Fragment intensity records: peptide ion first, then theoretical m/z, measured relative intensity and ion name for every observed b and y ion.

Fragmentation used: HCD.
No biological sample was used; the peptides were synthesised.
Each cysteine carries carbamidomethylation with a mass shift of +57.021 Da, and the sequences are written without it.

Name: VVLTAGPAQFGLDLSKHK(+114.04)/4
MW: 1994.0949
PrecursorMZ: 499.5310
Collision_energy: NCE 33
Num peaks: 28
199.1441 78 b2
261.1557 37 y1
312.2282 11 b3
363.7165 17 y5^2
386.8804 3 y9^3
398.2146 69 y2
413.2758 10 b4
421.2299 19 y6^2
477.7720 31 y7^2
485.5965 30 y12^3
504.6037 7 y13^3
506.2827 76 y8^2
526.3096 18 y3
541.3344 73 b6
579.8170 100 y9^2
613.3416 69 y4
643.8462 27 y10^2
679.3647 34 y11^2
709.4243 5 b8
726.4257 49 y5
727.8912 41 y12^2
756.4019 55 y13^2
791.9205 46 y14^2
841.4526 71 y6
842.4443 51 y15^2
954.5367 18 y7
1011.5582 58 y8
1158.6266 35 y9

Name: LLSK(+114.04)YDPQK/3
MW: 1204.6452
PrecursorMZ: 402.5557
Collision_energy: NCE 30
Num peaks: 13
147.1128 15 y1
186.6157 4 y3^2
227.1754 15 b2
244.1292 3 y4^2
275.1714 7 y2
372.2242 100 y3
446.7298 2 y6^2
487.2511 13 y4
490.2458 7 y7^2
546.7878 2 y8^2
650.3144 37 y5
892.4523 3 y6
979.4843 6 y7

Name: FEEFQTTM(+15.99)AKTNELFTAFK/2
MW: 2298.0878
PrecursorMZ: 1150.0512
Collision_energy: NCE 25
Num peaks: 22
277.1183 38 b2
294.1812 78 y2
365.2183 65 y3
406.1609 49 b3
466.2660 100 y4
613.3344 66 y5
681.2878 22 b5
782.3356 28 b6
855.4611 23 y7
873.9402 37 y15^2
947.4744 64 y16^2
967.9457 28 b16^2
969.5040 26 y8
1011.9957 43 y17^2
1070.5516 90 y9
1076.9984 29 b18^2
1198.6466 47 y10
1269.6837 59 y11
1416.7191 27 y12
1517.7668 59 y13
1573.6840 35 b13
1618.8146 89 y14

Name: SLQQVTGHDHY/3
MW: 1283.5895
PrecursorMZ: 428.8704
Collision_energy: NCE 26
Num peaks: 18
182.0812 17 y1
201.1234 50 b2
286.1166 7 y4^2
314.6273 9 y5^2
319.1401 39 y2
329.1819 7 b3
365.1512 30 y6^2
414.6854 17 y7^2
434.1670 17 y3
457.2405 4 b4
478.7147 11 y8^2
542.7440 17 y9^2
571.2260 17 y4
599.2860 4 y10^2
628.2474 61 y5
729.2951 100 y6
828.3635 52 y7
956.4221 7 y8

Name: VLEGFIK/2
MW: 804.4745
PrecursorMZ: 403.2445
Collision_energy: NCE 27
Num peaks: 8
147.1128 10 y1
213.1598 24 b2
260.1969 14 y2
353.7103 4 y6^2
407.2653 3 y3
464.2867 23 y4
593.3293 100 y5
706.4134 60 y6

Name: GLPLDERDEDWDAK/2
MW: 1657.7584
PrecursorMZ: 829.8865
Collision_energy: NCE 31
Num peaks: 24
147.1128 22 y1
171.1128 3 b2
218.1499 63 y2
268.1656 5 b3
333.1768 15 y3
519.2562 26 y4
582.2518 14 y9^2
634.2831 4 y5
639.7653 1 y10^2
744.8337 100 y12^2
763.3257 5 y6
801.3757 1 y13^2
878.3527 1 y7
896.4472 5 b8
1025.4899 5 b9
1034.4537 3 y8
1140.5167 35 b10
1163.4963 6 y9
1278.5233 6 y10
1326.5961 6 b11
1391.6074 3 y11
1441.6230 37 b12
1488.6602 11 y12
1512.6602 10 b13

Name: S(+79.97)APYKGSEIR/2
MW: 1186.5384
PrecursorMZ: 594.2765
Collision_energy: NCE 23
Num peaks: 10
175.1190 4 y1
288.2030 49 y2
475.2587 100 y8^2
504.2776 3 y4
510.7773 29 y9^2
561.2991 30 y5
689.3940 10 y6
852.4574 18 y7
900.3499 16 b8
949.5101 4 y8

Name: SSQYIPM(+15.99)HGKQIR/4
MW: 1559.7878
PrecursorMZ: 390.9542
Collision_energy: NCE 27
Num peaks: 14
175.0713 5 b2
175.1190 4 y1
288.2030 2 y2
303.1299 10 b3
328.1799 13 y8^3
369.7221 15 y6^2
443.2398 8 y7^2
466.1932 11 b4
491.7662 100 y8^2
544.3566 2 y4
548.3082 5 y9^2
601.3780 11 y5
629.8399 3 y10^2
738.4370 16 y6

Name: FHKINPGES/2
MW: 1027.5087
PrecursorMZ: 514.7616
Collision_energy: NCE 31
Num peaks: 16
106.0499 19 y1
235.0925 8 y2
285.1346 80 b2
369.2083 5 b6^2
389.1667 56 y4
397.7190 51 b7^2
413.2296 6 b3
441.2274 68 y8^2
462.2403 100 b8^2
503.2096 8 y5
526.3137 17 b4
640.3566 44 b5
744.3887 56 y7
794.4308 13 b7
881.4476 5 y8
923.4734 6 b8

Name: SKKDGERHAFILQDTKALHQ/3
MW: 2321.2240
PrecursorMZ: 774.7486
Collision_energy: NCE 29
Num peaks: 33
147.0764 84 y1
216.1343 47 b2
284.1353 80 y2
344.2292 20 b3
397.2194 16 y3
459.2562 25 b4
468.2565 17 y4
469.7438 12 b8^2
505.2623 12 b9^2
527.2880 8 y9^2
578.7965 55 b10^2
596.3515 8 y5
635.3386 69 b11^2
691.8806 56 b12^2
697.3992 33 y6
755.9099 27 b13^2
812.4261 31 y7
813.4233 35 b14^2
839.4628 7 y14^2
863.9472 7 b15^2
927.9947 7 b16^2
932.4948 59 y16^2
940.4847 29 y8
963.5132 16 b17^2
990.0083 100 y17^2
1009.5174 7 b9
1020.0552 25 b18^2
1053.5687 36 y9
1054.0558 45 y18^2
1088.5847 23 b19^2
1166.6528 12 y10
1269.6698 8 b11
1313.7212 7 y11

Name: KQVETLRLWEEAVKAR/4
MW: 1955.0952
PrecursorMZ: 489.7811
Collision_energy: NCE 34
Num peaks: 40
175.1190 26 y1
187.6292 8 y3^2
237.1634 16 y4^2
246.1561 32 y2
257.1608 6 b2
272.6819 26 y5^2
337.2032 14 y6^2
356.2292 4 b3
374.2510 100 y3
401.7245 3 y7^2
428.2560 3 b7^2
457.6016 1 y11^3
473.3195 51 y4
484.7980 5 b8^2
485.2718 10 b4
491.2842 13 y12^3
494.7642 4 y8^2
495.2683 1 b12^3
528.2911 7 b13^3
534.2984 13 y13^3
544.3566 39 y5
551.3062 4 y9^2
567.3212 22 y14^3
577.8376 13 b9^2
586.3195 3 b5
610.0074 8 y15^3
629.3568 9 y10^2
642.3589 26 b10^2
673.3992 21 y6
685.8988 13 y11^2
706.8802 24 b11^2
736.4226 41 y12^2
742.3988 12 b12^2
791.9330 11 b13^2
800.9439 61 y13^2
802.4418 15 y7
850.4781 9 y14^2
855.9805 3 b14^2
968.5887 1 b8
988.5211 2 y8

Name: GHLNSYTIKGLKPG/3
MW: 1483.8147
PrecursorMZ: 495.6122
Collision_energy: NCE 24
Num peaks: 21
173.0921 55 y2
195.0876 66 b2
300.1974 14 y6^2
301.1870 7 y3
308.1717 17 b3
356.7394 7 y7^2
407.2633 3 y8^2
471.2926 28 y5
509.2467 3 b5
532.3110 7 y10^2
536.2827 3 b10^2
589.3324 41 y11^2
592.8248 7 b11^2
599.3875 17 y6
645.8745 100 y12^2
656.8723 31 b12^2
672.3100 7 b6
712.4716 7 y7
773.3577 14 b7
813.5193 3 y8
886.4418 10 b8

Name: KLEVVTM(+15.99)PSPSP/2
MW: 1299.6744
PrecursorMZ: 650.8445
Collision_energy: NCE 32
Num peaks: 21
116.0706 100 y1
203.1026 22 y2
242.1863 7 b2
300.1554 92 y3
371.2289 8 b3
387.1874 6 y4
409.2280 4 b7^2
470.2973 20 b4
484.2402 24 y5
501.2704 12 b9^2
549.7968 3 b10^2
569.3657 29 b5
593.3128 5 b11^2
631.2756 4 y6
670.4134 13 b6
732.3232 2 y7
817.4488 41 b7
831.3917 1 y8
914.5016 1 b8
1001.5336 31 b9
1185.6184 11 b11